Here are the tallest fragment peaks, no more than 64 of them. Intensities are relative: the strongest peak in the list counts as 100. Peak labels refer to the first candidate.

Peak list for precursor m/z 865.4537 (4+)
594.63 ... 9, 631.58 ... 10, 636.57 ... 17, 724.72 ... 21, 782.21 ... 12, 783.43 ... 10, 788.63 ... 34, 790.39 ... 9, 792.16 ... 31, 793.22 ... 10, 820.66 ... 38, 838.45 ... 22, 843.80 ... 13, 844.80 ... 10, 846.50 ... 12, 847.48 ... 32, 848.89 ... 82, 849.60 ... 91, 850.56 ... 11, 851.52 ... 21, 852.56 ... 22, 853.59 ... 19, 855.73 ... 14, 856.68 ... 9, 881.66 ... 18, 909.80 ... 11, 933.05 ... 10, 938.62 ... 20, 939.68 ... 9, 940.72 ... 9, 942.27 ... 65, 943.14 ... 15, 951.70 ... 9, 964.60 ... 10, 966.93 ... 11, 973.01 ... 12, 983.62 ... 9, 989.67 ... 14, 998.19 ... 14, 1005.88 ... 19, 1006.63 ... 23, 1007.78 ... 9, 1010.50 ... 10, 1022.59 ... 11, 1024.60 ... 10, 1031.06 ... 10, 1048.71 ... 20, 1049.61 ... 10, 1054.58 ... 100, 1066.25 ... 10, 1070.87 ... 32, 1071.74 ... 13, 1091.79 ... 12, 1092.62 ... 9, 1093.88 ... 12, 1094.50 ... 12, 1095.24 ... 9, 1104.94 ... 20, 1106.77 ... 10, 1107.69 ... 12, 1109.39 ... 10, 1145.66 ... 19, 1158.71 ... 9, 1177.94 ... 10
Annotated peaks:
1054.58	y(28)(3+)
848.89	y(16)(2+)
942.27	y(17)(2+)
820.66	y(15)(2+)
788.63	b(14)(2+)
1070.87	y(19)(2+)
792.16	y(14)(2+)
938.62	b(17)(2+)
881.66	b(15)(2+)
1177.94	y(21)(2+)
631.58	y(5)
Suggested sequence: SPLPDNVHMLTLEQWGGPTIRPSATQPFLVR as its M+1 isotope
How sure: very low
Alternatives: SPLPDNVHMLTLEQWGGPTIRPSATQ(+0.98)PFLVR (very low); SPLPDNVHMLTLEQ(+0.98)WGGPTIRPSATQPFLVR (very low); SPLPDN(+0.98)VHMLTLEQWGGPTIRPSATQPFLVR (very low)
Observed mass: 3457.786 Da (M+1 peak)

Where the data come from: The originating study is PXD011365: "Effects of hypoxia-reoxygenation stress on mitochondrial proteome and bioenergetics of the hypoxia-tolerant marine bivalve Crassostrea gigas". Species of origin: Magallana gigas. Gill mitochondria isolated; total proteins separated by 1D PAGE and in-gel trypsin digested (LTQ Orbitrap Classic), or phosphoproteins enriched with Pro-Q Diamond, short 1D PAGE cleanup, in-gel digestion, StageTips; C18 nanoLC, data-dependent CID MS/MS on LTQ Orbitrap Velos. Recorded for this sample: material: gill mitochondria; extract: phosphoprotein-enriched mitochondrial proteins. Enzyme: trypsin. Expect fragment mass errors of up to 0.5 m/z.